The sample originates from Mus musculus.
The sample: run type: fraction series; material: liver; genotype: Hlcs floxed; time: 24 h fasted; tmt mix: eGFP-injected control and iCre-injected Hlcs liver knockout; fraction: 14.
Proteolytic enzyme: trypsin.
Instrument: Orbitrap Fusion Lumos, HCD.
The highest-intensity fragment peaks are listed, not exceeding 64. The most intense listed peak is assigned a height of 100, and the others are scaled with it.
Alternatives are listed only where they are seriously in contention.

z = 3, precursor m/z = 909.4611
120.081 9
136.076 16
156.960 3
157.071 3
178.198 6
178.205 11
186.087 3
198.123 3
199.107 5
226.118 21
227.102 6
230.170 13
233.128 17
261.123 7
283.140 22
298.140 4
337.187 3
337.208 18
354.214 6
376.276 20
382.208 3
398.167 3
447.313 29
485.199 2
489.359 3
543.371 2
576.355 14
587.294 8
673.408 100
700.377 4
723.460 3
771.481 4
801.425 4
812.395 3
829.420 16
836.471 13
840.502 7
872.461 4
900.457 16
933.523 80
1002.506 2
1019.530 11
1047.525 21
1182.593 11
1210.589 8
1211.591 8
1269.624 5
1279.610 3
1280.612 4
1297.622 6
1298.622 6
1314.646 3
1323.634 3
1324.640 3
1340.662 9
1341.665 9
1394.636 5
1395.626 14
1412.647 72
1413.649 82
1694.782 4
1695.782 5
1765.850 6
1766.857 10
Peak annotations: y1 +K[TMT6plex] = 376.28; y2 +A = 447.31; y3 +E = 576.36; y4 +P = 673.41; y4++ = 337.21; y5 +Y = 836.47; y6 +P = 933.52; b5 = 587.29; b6 +L = 700.38; b7 +E = 829.42; b8 +A = 900.46; b9 +F = 1047.53; b10 +Y = 1210.59; b11 +S = 1297.62; b12 +D = 1412.65; b15 +PQG = 1694.78; b7-NH3 = 812.40; b11-H2O = 1279.61; b12-H2O = 1394.64; b12-NH3 = 1395.63; a7 = 801.43; a8 = 872.46; a9 = 1019.53; a10 = 1182.59; a11 = 1269.62; internal-QG = 186.09; internal-PQ-CO = 198.12; internal-PE-CO = 199.11; internal-PQ = 226.12; internal-PE = 227.10; internal-PY-CO = 233.13; internal-PY = 261.12; internal-PQG = 283.14; internal-PEA = 298.14; internal-PQGV = 382.21; internal-FYS = 398.17; imm F = 120.08; imm Y = 136.08; tag ion = 230.17; b10 13C = 1211.59; b11-H2O 13C = 1280.61; b11 13C = 1298.62; b12 13C = 1413.65; b15 13C = 1695.78
Interpretation: RGPFELEAFYSDPQGVPYPEAK[TMT6plex]
Confidence: 0.99
Monoisotopic mass: 2725.3591 Da
Precursor mass error: +0.9 ppm
Intensity explained: 88%
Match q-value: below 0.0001
Protein match: Heat shock protein 105 kDa (Hsph1, Q61699)
Residues: 437-458